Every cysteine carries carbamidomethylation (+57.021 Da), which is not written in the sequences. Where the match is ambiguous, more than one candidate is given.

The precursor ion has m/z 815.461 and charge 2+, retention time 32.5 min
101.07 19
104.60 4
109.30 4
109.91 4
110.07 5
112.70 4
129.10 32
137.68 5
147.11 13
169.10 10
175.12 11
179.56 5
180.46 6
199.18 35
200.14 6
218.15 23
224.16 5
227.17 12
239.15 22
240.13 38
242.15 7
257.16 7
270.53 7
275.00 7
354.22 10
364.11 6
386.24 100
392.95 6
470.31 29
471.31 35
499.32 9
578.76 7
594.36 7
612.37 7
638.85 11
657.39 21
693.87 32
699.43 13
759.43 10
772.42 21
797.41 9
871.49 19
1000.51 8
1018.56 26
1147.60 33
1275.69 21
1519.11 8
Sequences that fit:
  IIQKEFVDGTLPAAK (99%)
Modifications: none
Formula: C75H124N18O22
Backbone bonds with an ion: 11 of 14
Fragment assignments: 147.11 is y1, 218.15 is y2, 386.24 is y4, 499.32 is y5, 657.39 is y7, 772.42 is y8, 871.49 is y9, 1018.56 is y10, 1147.60 is y11, 1275.69 is y12, 227.17 is b2, 612.37 is b5, 759.43 is b6, 129.10 is y1-H2O, 200.14 is y2-H2O, 693.87 is y13-NH3^2+, 594.36 is b5-H2O, 199.18 is a2, 169.10 is int(PA), 240.13 is int(PAA), 242.15 is int(IQ), 257.16 is int(QK), 101.07 is Q immonium

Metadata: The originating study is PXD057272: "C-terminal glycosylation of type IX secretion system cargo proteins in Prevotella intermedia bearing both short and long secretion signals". Sample species: Prevotella intermedia ATCC 25611 = DSM 20706. Peptides were produced with trypsin as the protease. Note that the instrument was Orbitrap Fusion Lumos.